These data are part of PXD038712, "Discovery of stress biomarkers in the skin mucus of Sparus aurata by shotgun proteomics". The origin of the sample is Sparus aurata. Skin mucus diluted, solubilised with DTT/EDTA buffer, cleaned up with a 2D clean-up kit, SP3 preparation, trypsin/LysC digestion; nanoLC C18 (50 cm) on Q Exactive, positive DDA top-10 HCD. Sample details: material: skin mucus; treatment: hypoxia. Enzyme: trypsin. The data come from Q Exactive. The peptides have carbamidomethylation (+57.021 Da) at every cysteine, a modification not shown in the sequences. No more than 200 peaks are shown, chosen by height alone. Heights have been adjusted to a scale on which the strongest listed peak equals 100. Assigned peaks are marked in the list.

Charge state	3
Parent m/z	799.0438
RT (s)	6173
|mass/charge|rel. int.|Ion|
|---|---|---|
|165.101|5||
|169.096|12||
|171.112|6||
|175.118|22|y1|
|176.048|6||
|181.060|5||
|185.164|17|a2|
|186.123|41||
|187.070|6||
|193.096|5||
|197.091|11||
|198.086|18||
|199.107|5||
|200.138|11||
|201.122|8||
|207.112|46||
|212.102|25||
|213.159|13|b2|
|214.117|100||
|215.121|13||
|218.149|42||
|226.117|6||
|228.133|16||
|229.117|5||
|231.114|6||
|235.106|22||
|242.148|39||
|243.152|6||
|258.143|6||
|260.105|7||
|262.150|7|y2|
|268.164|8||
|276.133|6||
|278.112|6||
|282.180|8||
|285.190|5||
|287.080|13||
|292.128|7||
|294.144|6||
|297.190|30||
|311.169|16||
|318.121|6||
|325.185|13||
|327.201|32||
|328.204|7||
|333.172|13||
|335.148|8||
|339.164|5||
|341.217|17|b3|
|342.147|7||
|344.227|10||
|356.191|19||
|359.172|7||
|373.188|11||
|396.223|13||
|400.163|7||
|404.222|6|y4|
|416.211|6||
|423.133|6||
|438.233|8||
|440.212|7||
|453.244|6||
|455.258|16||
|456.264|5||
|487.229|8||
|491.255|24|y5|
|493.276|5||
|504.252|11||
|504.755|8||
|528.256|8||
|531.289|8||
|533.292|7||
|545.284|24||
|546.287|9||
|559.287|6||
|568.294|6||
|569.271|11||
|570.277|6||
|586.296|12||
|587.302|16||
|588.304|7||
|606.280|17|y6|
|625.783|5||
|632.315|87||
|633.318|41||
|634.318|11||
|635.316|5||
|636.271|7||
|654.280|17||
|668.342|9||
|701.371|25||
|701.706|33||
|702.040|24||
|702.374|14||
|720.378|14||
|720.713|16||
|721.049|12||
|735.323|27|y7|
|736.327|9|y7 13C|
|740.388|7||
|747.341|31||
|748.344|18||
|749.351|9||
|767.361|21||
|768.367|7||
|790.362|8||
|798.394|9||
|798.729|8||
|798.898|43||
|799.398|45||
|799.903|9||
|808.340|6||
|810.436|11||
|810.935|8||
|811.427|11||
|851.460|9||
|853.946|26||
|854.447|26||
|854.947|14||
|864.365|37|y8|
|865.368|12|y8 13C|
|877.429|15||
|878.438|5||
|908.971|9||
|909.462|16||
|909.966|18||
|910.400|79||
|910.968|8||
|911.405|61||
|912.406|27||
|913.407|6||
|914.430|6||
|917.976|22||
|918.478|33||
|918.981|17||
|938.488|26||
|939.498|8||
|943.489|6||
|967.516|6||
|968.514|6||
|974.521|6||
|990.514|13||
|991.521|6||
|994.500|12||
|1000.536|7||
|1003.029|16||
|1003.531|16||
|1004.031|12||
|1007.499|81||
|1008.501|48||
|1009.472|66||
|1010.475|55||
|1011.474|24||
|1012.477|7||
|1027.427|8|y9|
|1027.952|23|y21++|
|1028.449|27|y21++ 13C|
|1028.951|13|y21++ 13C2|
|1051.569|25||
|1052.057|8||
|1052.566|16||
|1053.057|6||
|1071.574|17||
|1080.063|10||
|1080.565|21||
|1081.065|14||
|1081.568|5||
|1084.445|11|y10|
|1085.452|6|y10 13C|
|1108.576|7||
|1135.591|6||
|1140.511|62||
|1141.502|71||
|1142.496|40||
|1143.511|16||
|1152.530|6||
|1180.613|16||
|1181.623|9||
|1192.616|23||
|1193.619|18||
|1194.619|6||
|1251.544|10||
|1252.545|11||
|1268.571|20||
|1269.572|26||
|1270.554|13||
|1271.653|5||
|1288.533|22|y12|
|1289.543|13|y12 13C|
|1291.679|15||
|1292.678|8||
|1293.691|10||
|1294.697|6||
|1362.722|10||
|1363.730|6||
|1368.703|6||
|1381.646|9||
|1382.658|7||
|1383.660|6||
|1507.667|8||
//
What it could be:
1. VLQPPGGGSSNLFGGYEEDSAASR (0.90)
Precursor mass error: +0.3 ppm
Share of listed intensity explained: 10%
Cleavages seen: 12 of 23
Taxon: Sparus aurata
Observed mass: 2394.110 Da
Probable co-eluting peptide: AYGPGLQSSGLAVGKPTEFTVDAK (3+, m/z 798.42): y2 = 218.149; b2 = 235.106; b3 = 292.128; y3 = 333.172; y5 = 533.292; b6 = 559.287; y9 = 1007.499; y10 = 1135.591; y11 = 1192.616; y12 = 1291.679; y13 = 1362.722